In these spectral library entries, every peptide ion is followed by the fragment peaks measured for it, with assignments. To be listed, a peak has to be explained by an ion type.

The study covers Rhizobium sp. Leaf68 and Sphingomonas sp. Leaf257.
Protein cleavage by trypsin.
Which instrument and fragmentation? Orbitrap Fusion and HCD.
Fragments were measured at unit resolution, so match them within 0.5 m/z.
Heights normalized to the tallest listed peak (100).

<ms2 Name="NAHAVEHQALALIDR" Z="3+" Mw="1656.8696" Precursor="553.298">
<mz_values>110.2 157.1 158.1 175.0 186.1 290.2 305.1 323.2 380.2 394.2 403.2 444.1 479.7 491.8 516.4 518.7 571.9 587.4 588.4 622.3 633.0 668.4 700.5 701.5 737.0 759.4 771.5 882.6 899.5</mz_values>
<intensity_values>17 8 20 36 9 10 16 20 23 12 25 85 70 52 42 31 14 75 13 21 13 29 65 20 36 31 100 8 25</intensity_values>
<ann>"immonium H" "y1-18" "a2 or y1-17" "y1" "b2" "y2" "b3-18" "b3" "b7^2" "b4" "y3" "b8^2" "b9^2" "y13^3" "y4" "y9^2" "b11^2" "y5" "y5 isotope" "b6" "y11^2" "y12^2" "y6" "y6 isotope" "y13^2" "b7" "y7" "y8-17" "y8"</ann>
</ms2>
How sure: confident, 99%

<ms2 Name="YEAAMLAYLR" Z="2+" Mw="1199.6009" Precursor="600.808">
<mz_values>175.1 265.1 271.2 288.2 293.1 364.2 365.2 407.2 434.2 435.2 451.2 452.2 522.3 523.3 548.2 635.4 636.4 766.5 767.5 837.5 838.4 908.5 909.5 1019.5 1037.6 1038.5</mz_values>
<intensity_values>11 84 3 5 67 30 2 3 3 7 11 2 37 4 1 51 5 47 9 42 9 100 24 3 9 3</intensity_values>
<ann>"y1" "a2" "y2-17" "y2" "b2" "b3" "b3 isotope" "a4" "y3-17" "b4" "y3" "y3 isotope" "y4" "y4 isotope" "b5-18" "y5" "y5 isotope" "y6" "y6 isotope" "y7" "y7 isotope" "y8" "y8 isotope" "y9-18" "y9" "y9 isotope"</ann>
</ms2>
How sure: confident, 99%

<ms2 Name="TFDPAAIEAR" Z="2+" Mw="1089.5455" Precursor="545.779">
<mz_values>120.0 175.1 221.2 246.2 249.1 364.2 375.1 488.2 559.3 560.4 630.3 631.3 727.4 728.3 842.5 843.4</mz_values>
<intensity_values>7 10 100 12 22 45 7 15 21 7 17 5 84 18 42 8</intensity_values>
<ann>"immonium F" "y1" "a2" "y2" "b2" "b3 or y7^2" "y3" "y4" "y5" "y5 isotope" "y6" "y6 isotope" "y7" "y7 isotope" "y8" "y8 isotope"</ann>
</ms2>
How sure: confident, 99%

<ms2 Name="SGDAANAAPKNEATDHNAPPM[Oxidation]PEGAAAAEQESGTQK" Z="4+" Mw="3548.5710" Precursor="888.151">
<mz_values>147.1 260.1 376.2 433.3 520.3 570.2 579.5 587.3 611.8 641.3 649.4 650.4 693.3 737.6 777.5 787.6 833.1 859.5 868.6 906.4 907.5 917.1 977.5 978.5 1039.2 1048.5 1049.6</mz_values>
<intensity_values>4 4 5 10 13 5 17 4 16 4 13 5 8 19 9 11 6 8 64 12 6 8 15 8 100 11 5</intensity_values>
<ann>"y1" "b3" "y3" "y4" "y5" "b7-17" "b18^3" "b7" "b19^3" "b8-17" "y6" "y6 isotope" "b21^3" "y15^2" "y7" "b24^3" "b17^2" "y17^2 or b18-18^2" "b18^2" "y8" "y8 isotope" "b19^2" "y9" "y9 isotope" "b21^2" "y10" "y10 isotope"</ann>
</ms2>
How sure: confident, 99%

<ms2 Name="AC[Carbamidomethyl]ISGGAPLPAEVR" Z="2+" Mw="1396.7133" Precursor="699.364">
<mz_values>175.1 204.1 215.0 232.1 274.2 345.2 403.2 432.2 455.3 474.2 489.2 546.3 554.3 571.3 572.3 589.3 599.3 617.3 663.9 684.4 690.2 781.5 782.4 852.5 909.6 910.6 966.6 1053.6 1054.5</mz_values>
<intensity_values>10 8 14 60 14 10 3 7 10 4 4 4 5 32 8 5 5 7 4 4 8 100 25 11 17 5 23 43 14</intensity_values>
<ann>"y1" "a2" "b2-17" "b2" "y2" "b3" "y3" "b4" "y9^2" "y4" "b5" "b6" "y5-17" "y5" "y5 isotope" "a7" "b7-18" "b7" "y13^2" "y6" "precursor-18^2" "y7" "y7 isotope" "y8" "y9" "y9 isotope" "y10" "y11" "y11 isotope"</ann>
</ms2>
How sure: confident, 99%